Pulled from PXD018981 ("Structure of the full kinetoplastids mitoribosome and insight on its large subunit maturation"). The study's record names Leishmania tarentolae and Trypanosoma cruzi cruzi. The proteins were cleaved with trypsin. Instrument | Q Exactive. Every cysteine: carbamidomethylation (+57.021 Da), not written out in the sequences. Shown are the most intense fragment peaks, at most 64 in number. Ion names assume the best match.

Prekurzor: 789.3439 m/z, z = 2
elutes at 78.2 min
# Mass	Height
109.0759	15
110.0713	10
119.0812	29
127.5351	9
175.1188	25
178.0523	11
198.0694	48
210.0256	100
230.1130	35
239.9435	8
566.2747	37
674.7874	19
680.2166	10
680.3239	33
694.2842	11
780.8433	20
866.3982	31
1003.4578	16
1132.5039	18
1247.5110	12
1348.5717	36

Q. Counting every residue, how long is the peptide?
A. Number of residues: 12.

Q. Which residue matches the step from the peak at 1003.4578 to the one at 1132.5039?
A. The peaks are 129.0461 apart, matching glutamate (E) with residue mass 129.0426.

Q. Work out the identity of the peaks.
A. y1+ +R (175.1188) | y4+ +PYM (566.2747) | y5+ +N (680.3239) | y6+ +W (866.3982) | y7+ +H (1003.4578) | y8+ +E (1132.5039) | y9+ +D (1247.5110) | y10+ +T (1348.5717) | y10++ (674.7874) | b2+ +TQ (230.1130) | b6-H2O+ (694.2842) | immonium H (110.0713)

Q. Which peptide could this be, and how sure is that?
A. TQTDEHWNPYMR
Probability correct: 99%

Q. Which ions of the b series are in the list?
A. b2.